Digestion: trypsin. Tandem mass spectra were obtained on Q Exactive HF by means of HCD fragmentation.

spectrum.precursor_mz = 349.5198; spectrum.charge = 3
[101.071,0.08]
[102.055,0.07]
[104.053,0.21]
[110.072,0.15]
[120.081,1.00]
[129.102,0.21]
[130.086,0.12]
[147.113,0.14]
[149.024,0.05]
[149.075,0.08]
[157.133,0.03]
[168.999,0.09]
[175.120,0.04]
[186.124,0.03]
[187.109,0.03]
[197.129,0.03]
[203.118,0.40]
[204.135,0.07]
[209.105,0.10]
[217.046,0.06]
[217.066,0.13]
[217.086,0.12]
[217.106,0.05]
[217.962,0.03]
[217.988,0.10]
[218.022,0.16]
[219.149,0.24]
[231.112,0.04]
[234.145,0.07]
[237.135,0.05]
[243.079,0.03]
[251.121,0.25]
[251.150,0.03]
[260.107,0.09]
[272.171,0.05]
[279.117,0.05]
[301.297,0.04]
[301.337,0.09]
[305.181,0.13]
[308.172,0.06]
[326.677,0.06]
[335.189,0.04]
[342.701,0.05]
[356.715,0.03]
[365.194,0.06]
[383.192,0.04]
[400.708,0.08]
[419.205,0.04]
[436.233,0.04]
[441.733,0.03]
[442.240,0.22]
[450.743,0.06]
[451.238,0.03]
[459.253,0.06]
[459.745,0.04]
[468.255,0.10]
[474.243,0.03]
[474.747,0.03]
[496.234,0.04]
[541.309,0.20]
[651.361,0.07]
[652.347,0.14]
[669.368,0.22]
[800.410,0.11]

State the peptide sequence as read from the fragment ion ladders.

Taking the precursor at m/z 349.5198 with its charge of 3+, we get a neutral mass of 1045.538 Da.

y ions: C-terminus first, starting mass water plus a proton (19.018):
y1 147.113: +128.095 = K
y2 234.145: +87.032 = S
y3 305.181: +71.036 = A
y4 442.240: +137.059 = H
y5 541.309: +99.069 = V
y6 669.368: +128.059 = Q
y7 800.410: +131.042 = M
How far from the last y ion to MH+? 246.13 = a gap consistent with F + V

What the steps support is (246.13 Da)MQVHASK; they leave the rest open.

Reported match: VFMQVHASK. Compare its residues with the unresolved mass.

246.13 Da is VF, whose residues add up to 246.137.
Its calculated mass is 1045.538 Da, and the precursor gives 1045.538.

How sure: 0.99
Assignments: Q immonium 101.071, M immonium 104.053, H immonium 110.072, F immonium 120.081, y1-H2O 129.102, y1-NH3 130.086, y1 147.113, internal HA 209.105, a2 219.149, y2 234.145, internal VH 237.135, internal FM-CO 251.121, internal MQ 260.107, internal FM 279.117, y3 305.181, internal VHA 308.172, y6-NH3^2 326.677, y6^2 335.189, internal QVH 365.194, y7^2 400.708, internal QVHA 436.233, y4 442.240, y8^2 474.243, y8^2 isotope 474.747, internal MQVH 496.234, y5 541.309, y6-H2O 651.361, y6-NH3 652.347, y6 669.368, y7 800.410